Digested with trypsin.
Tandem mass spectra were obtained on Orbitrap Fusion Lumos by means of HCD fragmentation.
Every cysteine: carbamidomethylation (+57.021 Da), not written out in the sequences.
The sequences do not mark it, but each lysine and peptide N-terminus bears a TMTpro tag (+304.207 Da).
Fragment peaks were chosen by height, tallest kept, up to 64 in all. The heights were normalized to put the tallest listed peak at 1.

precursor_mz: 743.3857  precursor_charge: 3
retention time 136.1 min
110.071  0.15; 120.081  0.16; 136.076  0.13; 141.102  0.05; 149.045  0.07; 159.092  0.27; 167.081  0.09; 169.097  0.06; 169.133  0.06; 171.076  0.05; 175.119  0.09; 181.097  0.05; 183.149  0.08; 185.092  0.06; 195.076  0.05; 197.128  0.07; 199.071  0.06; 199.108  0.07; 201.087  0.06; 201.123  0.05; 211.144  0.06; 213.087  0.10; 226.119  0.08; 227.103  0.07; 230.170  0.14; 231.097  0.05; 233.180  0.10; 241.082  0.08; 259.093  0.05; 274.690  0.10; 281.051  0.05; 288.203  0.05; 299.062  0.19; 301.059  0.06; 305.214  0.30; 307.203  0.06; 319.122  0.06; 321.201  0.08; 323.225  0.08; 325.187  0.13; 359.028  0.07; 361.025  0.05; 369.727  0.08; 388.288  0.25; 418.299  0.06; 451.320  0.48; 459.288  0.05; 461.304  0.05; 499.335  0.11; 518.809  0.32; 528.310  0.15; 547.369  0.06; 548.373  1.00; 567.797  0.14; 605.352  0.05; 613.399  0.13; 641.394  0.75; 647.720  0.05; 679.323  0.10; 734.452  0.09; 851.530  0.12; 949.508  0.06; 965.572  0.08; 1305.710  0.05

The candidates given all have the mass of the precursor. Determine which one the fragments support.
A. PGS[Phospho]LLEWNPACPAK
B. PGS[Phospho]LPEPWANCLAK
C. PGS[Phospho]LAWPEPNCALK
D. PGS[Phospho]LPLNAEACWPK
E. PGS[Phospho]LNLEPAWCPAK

Select D (PGS[Phospho]LPLNAEACWPK). How many b and y ions match? 2 for A, 2 for B, 2 for C, 6 for D and 2 for E.

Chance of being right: 0.99
What each peak is: W immonium at 159.092 | y2++ at 274.690 | whole tag at 305.214 | int PLN at 325.187 | y1 at 451.320 | b2 at 459.288 | b3-H3PO4 at 528.310 | y2 at 548.373 | b4-H3PO4 at 641.394 | y3 at 734.452 | b6-H3PO4 at 851.530 | b6 at 949.508 | b7-H3PO4 at 965.572